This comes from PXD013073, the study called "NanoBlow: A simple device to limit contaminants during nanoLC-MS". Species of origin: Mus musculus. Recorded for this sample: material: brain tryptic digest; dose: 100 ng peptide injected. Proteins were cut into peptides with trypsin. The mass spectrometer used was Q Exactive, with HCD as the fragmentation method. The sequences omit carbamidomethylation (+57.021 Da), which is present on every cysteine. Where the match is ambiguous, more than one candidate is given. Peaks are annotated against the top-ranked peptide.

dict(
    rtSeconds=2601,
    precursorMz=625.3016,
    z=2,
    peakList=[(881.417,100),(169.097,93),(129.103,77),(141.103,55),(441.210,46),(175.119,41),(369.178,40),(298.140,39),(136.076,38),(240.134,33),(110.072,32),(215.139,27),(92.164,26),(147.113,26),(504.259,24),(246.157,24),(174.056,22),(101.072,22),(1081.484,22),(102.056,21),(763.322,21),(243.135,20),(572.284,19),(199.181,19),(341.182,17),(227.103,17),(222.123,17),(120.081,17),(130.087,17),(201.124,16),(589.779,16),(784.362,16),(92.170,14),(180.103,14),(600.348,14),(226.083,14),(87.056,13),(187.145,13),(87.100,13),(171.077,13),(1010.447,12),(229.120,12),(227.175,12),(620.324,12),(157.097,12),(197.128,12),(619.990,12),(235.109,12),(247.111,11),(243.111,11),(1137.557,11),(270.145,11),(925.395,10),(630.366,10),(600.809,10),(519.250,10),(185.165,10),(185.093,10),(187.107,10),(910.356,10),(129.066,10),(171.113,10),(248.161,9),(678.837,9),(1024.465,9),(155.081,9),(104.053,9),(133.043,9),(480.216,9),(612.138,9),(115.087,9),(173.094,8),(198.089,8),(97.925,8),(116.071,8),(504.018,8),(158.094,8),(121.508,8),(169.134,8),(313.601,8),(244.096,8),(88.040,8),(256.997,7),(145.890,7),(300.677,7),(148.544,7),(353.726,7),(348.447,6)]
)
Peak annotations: 175.119 y1+ | 572.284 y4+ | 784.362 y6+ | 881.417 y7+ | 441.210 y7++ | 589.779 y10++ | 169.097 b2+ | 240.134 b3+ | 369.178 b4+ | 158.094 y1-NH3+ | 222.123 b3-H2O+ | 141.103 a2+ | 341.182 a4+ | 298.140 internal PAE | 88.040 immonium D | 102.056 immonium E | 120.081 immonium F | 136.076 immonium Y
Call: APAEPPDYSFR
How sure: confident
PTMs: none | Chemical formula: C57H80N14O18 | Calculated mass: 1248.5775 Da | Mass error: +8.9 ppm | Share of listed intensity explained: 40% | Backbone bonds with an ion: 7 of 10 | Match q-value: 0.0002 | Protein: Centrosomal protein of 170 kDa protein B (Cep170b, Q80U49) | Species: Mus musculus | Order not shown by the fragments: P6-D7, Y8-F10